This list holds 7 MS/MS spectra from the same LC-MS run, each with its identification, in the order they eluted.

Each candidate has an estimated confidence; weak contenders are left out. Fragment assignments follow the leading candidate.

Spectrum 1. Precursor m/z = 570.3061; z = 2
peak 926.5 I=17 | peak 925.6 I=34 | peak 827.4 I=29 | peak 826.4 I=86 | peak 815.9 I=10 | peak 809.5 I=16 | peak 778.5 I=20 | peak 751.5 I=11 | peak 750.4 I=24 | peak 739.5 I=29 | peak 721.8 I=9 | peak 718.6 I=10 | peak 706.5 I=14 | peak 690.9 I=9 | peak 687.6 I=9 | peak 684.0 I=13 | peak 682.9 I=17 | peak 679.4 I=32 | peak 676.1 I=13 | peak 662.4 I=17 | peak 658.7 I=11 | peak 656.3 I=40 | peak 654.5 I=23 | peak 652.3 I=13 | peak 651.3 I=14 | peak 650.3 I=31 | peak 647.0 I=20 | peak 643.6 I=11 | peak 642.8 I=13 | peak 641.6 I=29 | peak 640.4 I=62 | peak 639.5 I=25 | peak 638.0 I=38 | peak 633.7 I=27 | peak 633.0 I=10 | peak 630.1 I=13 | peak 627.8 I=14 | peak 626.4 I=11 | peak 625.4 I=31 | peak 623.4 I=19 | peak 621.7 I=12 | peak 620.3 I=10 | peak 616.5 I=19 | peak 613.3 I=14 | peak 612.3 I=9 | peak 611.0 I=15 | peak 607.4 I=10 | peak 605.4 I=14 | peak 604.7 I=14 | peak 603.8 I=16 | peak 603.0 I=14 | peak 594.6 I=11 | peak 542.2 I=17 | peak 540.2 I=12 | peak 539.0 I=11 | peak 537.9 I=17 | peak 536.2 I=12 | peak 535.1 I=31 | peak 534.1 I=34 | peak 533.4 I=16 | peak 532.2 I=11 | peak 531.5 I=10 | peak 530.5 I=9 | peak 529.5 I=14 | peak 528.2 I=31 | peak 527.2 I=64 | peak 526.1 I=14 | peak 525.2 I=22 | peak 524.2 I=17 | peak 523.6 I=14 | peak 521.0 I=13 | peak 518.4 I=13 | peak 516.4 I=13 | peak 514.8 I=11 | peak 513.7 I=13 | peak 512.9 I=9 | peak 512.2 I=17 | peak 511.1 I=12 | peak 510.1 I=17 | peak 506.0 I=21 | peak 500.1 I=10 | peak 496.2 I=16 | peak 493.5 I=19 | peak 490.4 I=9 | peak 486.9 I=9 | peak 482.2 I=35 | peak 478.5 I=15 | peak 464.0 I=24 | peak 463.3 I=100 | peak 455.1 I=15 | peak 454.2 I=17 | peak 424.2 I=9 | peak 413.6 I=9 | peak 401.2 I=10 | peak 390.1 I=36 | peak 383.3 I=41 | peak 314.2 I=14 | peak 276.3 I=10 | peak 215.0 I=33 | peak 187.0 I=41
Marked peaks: y2 +KE = 276.3; y3 +N = 390.1; y4 +H = 527.2; y5 +L = 640.4; y6 +V = 739.5; y7 +S = 826.4; y8 +V = 925.6; y8^2+ = 463.3; b2 +DV = 215.0; b3 +V = 314.2; b4 +S = 401.2; b5 +V = 500.1; b6 +L = 613.3; b7 +H = 750.4; b4-H2O = 383.3; b5-H2O = 482.2; a2 = 187.0; y5 13C = 641.6; b7 13C = 751.5; y7 13C = 827.4; y8 13C = 926.5
Peptide: DVVSVLHNKE (almost certain, 99%)
Molecular formula: C49H82N14O17

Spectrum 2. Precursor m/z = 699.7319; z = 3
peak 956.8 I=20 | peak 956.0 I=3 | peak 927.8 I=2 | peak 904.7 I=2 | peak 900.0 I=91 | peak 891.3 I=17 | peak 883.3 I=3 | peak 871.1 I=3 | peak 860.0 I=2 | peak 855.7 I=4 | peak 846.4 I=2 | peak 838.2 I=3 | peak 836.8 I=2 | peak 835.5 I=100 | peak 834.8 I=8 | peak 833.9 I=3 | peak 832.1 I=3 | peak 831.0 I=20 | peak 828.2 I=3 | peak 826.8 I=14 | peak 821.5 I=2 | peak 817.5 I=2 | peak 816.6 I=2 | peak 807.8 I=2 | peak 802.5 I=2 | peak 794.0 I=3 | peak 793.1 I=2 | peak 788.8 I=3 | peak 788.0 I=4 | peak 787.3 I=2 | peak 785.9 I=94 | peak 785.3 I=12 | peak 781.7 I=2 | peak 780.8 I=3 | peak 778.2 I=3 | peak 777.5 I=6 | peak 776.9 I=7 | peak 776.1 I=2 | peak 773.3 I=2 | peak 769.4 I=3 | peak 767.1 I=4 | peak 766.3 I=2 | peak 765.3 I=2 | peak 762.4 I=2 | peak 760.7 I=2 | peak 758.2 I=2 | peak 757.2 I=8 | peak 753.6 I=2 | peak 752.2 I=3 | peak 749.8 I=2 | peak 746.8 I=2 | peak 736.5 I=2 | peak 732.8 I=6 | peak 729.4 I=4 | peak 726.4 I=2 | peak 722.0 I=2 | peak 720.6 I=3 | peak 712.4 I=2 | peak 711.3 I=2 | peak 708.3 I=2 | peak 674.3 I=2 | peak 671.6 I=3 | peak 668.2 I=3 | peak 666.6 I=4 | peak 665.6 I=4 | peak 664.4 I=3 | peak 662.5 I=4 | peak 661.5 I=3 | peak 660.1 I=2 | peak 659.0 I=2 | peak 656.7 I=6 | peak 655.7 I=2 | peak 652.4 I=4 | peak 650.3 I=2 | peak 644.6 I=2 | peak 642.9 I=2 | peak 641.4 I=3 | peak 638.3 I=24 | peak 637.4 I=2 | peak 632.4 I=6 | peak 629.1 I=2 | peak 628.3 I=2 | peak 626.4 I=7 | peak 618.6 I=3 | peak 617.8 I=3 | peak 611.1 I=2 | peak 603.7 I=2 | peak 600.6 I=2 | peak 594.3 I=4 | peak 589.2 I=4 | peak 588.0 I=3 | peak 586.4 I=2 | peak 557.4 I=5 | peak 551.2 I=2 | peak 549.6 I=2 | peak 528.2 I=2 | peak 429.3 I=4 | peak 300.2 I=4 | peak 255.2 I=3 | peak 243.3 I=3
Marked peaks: y12^2+ = 757.2; y13^2+ +G = 785.9; y14^2+ +V = 834.8; y15^2+ +E = 900.0; b3 +DAL = 300.2; b4 +E = 429.3; b5 +V = 528.2
Peptide: DALEVGNYTIKLNHRKIL (almost certain, 99%)
Molecular formula: C94H157N27O27

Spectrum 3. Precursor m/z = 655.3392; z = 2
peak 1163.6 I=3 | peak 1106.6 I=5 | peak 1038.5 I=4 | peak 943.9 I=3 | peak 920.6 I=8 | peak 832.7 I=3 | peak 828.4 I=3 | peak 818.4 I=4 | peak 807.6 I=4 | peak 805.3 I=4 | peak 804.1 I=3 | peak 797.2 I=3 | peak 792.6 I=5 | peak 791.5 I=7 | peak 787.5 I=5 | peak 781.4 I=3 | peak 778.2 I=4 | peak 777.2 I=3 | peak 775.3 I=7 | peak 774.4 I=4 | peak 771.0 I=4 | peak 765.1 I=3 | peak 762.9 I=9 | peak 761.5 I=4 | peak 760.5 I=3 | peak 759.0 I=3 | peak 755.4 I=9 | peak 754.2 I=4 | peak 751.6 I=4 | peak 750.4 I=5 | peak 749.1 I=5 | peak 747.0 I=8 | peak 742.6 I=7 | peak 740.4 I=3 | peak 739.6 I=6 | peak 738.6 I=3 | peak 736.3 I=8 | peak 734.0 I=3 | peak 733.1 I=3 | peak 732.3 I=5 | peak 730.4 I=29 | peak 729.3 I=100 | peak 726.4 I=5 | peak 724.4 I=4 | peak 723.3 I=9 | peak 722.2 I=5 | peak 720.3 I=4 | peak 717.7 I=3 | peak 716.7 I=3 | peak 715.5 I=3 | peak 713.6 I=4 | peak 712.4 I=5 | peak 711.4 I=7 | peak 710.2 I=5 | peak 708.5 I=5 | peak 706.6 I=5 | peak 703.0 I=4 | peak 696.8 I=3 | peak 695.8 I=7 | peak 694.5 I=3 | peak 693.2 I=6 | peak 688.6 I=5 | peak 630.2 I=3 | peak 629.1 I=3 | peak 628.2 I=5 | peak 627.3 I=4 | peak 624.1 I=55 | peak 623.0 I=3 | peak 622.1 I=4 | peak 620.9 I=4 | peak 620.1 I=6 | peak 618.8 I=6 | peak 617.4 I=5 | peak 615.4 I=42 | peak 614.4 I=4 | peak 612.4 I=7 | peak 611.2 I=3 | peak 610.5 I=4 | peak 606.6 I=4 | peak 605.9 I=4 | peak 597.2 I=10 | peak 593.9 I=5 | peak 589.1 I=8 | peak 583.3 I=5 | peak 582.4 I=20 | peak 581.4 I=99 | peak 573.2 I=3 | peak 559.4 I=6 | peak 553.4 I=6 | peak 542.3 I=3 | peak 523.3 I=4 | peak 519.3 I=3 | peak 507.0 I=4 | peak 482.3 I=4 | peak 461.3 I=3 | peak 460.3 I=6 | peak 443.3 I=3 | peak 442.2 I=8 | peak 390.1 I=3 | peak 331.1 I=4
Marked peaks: y4 = 390.1; y5 +E = 519.3; y7 +PL = 729.3; y8 +V = 828.4; y10 +PL = 1038.5; b4 = 482.3; b5 +V = 581.4; b7 +PL = 791.5; b8 +E = 920.6; b10 +GE = 1106.6; b11 +G = 1163.6; y6-NH3 = 615.4; y7-H2O = 711.4; y11-H2O^2+ = 589.1; a5 = 553.4; b5 13C = 582.4; y7 13C = 730.4; b7 13C = 792.6
Peptide: DRPLVPLEGEGQ (almost certain, 99%)
Molecular formula: C56H92N16O20

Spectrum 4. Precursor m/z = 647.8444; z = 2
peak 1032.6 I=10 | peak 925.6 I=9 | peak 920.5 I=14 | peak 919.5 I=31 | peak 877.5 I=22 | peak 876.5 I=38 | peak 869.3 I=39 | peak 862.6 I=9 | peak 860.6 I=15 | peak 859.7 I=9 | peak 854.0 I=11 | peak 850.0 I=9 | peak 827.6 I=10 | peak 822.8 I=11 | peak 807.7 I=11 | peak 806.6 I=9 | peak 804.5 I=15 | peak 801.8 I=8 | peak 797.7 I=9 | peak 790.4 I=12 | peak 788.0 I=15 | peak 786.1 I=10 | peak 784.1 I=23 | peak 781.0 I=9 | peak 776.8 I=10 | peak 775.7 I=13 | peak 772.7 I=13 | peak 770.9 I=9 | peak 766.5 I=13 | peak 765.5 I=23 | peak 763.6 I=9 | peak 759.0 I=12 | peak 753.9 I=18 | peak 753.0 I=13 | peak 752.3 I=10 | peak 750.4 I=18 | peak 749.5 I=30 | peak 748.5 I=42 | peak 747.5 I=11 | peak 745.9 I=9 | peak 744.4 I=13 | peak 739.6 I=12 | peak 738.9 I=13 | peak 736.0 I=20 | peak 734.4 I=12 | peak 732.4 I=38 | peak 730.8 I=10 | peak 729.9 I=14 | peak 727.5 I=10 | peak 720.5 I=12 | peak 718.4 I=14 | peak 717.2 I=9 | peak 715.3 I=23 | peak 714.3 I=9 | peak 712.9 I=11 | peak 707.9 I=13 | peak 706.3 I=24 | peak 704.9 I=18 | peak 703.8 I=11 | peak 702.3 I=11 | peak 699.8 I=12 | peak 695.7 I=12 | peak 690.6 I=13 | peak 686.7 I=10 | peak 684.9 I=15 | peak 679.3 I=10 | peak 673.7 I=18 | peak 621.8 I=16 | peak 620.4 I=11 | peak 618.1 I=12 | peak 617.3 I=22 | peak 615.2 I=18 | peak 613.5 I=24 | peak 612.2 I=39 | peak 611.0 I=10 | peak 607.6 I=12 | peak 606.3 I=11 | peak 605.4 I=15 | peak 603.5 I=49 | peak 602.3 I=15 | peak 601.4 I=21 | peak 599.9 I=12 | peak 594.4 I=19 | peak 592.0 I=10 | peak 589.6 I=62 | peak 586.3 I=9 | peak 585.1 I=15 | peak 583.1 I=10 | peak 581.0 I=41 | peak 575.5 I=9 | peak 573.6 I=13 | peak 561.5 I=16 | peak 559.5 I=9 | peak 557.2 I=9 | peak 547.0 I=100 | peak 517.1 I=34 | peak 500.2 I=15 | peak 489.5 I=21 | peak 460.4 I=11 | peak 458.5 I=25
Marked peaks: b4 = 500.2; b5 +T = 601.4; b6 +F = 748.5; b7 +K = 876.5; b10^2+ +TDI = 603.5; b9^2+ or y5 = 547.0; b7 13C = 877.5
Peptide: [Acetyl]-MIGRTFKTDIA (almost certain, 99%)
Molecular formula: C57H95N15O17S

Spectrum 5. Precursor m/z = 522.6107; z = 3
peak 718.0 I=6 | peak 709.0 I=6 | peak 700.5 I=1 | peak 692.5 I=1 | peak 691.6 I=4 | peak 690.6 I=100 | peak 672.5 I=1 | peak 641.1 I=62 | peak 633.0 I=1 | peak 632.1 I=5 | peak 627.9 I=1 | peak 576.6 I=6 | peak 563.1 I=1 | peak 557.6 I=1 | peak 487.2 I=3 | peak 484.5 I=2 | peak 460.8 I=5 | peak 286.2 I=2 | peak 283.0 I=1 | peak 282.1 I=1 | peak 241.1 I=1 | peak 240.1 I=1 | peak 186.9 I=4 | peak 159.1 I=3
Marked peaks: y10^2+ = 576.6; y11^2+ +E = 641.1; y12^2+ +V = 690.6; y12^3+ = 460.8; b2 +DA = 186.9; b3 +V = 286.2; b13^2+ = 718.0; b13-H2O^2+ = 709.0; a2 = 159.1
Peptide: DAVEDSVKRLGTYI (highly likely, 90%)
Molecular formula: C68H112N18O24

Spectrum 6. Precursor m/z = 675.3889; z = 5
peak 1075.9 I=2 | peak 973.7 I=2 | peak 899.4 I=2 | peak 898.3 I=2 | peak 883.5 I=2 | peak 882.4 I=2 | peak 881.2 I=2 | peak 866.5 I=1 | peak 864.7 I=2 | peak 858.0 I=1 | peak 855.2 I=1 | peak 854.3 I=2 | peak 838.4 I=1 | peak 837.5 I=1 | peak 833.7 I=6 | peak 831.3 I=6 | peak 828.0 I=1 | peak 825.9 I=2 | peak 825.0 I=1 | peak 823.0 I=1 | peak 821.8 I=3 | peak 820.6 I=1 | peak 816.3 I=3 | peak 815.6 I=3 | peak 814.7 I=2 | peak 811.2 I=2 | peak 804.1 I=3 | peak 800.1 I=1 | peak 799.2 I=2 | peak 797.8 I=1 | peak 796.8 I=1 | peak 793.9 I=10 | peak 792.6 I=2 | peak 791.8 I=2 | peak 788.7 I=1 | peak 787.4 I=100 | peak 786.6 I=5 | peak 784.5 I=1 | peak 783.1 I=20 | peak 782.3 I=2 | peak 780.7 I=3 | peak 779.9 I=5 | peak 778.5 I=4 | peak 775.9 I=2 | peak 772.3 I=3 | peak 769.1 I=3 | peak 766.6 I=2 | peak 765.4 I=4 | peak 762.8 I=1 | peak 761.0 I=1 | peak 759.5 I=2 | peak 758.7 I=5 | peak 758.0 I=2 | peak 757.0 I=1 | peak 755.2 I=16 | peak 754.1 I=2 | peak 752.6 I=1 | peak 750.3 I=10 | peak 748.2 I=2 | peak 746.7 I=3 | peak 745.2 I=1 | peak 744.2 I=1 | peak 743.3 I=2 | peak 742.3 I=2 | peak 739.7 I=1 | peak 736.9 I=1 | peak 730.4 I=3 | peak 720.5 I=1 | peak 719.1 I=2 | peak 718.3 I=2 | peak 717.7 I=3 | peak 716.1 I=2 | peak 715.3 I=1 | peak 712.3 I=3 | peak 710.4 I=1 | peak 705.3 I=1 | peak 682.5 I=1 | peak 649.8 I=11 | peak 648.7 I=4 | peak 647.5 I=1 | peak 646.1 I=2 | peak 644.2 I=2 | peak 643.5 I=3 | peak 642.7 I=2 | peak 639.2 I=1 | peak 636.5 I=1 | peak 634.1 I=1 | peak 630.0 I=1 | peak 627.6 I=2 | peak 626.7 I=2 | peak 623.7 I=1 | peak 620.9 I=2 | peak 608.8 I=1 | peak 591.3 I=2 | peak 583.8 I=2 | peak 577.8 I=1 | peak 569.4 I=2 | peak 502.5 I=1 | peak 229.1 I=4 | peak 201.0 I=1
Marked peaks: y20^3+ = 793.9; b7 = 783.1; b8 +V = 882.4; y20-H2O^3+ = 787.4; b7-H2O = 765.4
Peptide: DIARILTVINESNRLAAREAYKNKKYIPL (almost certain, 99%)
Molecular formula: C151H254N44O43

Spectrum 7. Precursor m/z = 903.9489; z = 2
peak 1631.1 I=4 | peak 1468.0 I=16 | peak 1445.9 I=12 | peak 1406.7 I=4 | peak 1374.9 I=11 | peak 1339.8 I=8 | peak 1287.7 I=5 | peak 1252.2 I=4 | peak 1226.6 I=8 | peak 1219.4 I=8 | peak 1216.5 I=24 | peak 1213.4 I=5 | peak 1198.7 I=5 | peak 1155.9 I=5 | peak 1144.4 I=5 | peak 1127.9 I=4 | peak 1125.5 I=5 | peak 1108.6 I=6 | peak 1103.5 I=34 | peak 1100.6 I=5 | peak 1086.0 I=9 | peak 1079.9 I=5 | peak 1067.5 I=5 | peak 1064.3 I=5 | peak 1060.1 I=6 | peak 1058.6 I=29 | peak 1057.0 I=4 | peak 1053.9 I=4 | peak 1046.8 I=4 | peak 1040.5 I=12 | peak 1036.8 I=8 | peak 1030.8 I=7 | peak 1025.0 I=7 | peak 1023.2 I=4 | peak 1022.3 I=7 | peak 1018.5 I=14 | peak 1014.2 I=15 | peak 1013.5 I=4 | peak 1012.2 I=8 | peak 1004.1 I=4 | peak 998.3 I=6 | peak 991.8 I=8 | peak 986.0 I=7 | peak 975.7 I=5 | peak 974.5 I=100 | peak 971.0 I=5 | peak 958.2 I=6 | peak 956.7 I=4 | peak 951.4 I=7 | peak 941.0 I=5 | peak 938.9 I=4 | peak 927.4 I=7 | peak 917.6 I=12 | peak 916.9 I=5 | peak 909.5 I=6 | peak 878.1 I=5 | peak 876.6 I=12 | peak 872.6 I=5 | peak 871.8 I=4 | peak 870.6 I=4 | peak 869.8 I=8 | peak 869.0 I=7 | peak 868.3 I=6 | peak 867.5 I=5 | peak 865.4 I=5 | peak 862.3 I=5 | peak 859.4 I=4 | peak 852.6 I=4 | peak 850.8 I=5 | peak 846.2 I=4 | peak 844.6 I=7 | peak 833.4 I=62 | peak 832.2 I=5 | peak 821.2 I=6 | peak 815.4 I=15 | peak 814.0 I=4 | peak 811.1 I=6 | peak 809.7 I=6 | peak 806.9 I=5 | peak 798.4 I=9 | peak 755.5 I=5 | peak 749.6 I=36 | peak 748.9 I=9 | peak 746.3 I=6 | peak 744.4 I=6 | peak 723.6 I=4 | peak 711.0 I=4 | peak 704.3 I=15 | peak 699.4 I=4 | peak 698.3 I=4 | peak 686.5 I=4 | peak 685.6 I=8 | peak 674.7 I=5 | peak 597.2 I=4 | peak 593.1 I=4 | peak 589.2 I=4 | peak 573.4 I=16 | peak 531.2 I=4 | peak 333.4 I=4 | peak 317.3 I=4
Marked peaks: y7 = 749.6; y9 +PA = 917.6; y10 +G = 974.5; y11 +E = 1103.5; y12 +L = 1216.5; y13 +A = 1287.7; y14 +S = 1374.9; y15 +A = 1445.9; b7 = 704.3; b8 +E = 833.4; b11 +GPA = 1058.6; b13 +PA = 1226.6; b14 +L = 1339.8; b15 +Q = 1468.0; b6-H2O = 573.4; b8-H2O = 815.4; b9-H2O = 872.6; b11-H2O = 1040.5; y10 13C = 975.7
Peptide: DVFASALEGPAPALQYSA (almost certain, 99%)
Molecular formula: C82H123N19O27

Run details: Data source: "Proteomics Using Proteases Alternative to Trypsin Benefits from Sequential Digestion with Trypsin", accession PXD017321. Organism of origin: Schizosaccharomyces pombe OY26. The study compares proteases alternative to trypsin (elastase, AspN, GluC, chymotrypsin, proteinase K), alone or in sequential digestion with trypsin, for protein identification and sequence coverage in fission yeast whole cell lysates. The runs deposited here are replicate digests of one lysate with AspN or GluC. Sample details: strain: oy26; material: whole cell lysate; extract: in-gel digest with AspN. Digested with Asp-N. The instrument was LTQ Orbitrap Elite, and the fragmentation method was CID. MS2 resolution: low (0.5 m/z tolerance).